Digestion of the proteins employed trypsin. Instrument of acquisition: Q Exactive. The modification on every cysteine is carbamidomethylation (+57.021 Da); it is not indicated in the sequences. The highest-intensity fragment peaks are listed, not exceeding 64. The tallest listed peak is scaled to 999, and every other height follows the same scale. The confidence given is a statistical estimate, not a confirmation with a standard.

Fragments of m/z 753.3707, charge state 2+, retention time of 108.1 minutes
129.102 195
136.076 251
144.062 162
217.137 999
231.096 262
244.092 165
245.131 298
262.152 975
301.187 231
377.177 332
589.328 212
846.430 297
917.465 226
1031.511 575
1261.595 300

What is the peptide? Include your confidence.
{"MLTENAQELVDSR": "probable, 90%"}

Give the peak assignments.
| m/z | ion |
|---|---|
| 217.137 | a2 |
| 231.096 | int(TE) |
| 244.092 | int(EN) |
| 245.131 | b2 |
| 262.152 | y2 |
| 377.177 | y3 |
| 589.328 | y5 |
| 846.430 | y7 |
| 917.465 | y8 |
| 1031.511 | y9 |
| 1261.595 | y11 |

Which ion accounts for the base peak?
The ion a2 gives the peak at m/z 217.137; it corresponds to the first 2 residues (ML), charge 1+, minus CO.

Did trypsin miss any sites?
No, none.

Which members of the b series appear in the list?
b2.